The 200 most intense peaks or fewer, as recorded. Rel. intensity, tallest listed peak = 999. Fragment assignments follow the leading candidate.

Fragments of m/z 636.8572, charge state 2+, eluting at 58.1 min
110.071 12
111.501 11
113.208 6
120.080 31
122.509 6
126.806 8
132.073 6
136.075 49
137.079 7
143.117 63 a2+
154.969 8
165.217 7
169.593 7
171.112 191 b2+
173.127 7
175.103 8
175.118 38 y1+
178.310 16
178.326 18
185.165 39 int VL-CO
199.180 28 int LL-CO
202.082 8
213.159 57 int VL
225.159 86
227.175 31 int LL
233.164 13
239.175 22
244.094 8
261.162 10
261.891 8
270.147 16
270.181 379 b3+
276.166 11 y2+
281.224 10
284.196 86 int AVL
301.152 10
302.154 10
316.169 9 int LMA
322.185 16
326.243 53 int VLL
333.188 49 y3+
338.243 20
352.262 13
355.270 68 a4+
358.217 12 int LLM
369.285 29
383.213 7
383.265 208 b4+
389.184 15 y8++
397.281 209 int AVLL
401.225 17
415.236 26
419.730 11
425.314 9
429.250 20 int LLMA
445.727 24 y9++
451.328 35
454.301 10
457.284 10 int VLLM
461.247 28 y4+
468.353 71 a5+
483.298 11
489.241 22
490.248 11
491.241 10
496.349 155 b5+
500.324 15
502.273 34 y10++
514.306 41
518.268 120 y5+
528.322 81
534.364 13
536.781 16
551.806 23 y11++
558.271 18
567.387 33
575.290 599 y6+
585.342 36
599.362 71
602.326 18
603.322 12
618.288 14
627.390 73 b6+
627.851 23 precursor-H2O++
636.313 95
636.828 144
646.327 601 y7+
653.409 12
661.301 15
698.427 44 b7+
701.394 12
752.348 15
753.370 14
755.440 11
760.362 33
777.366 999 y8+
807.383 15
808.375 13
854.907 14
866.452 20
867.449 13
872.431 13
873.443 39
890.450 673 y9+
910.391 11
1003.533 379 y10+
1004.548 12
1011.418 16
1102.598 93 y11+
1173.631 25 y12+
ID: VAVLLMAGGQGTR, probability 99%
Mods: none; Molecular formula: C54H97N17O16S; Mass error: -1.7 ppm; Share of listed intensity explained: 78%; Backbone bonds with an ion: 12 of 12; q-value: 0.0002; Order not fixed by the main ion series: none

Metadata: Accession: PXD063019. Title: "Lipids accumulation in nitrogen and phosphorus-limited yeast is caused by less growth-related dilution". Organisms in this study: Yarrowia lipolytica and Rhodotorula toruloides. Sample conditions: strain: IFO0880; material: cells; method: label-free data-dependent acquisition, Orbitrap Fusion Lumos. Proteins were cut into peptides with trypsin. Fragmented by HCD.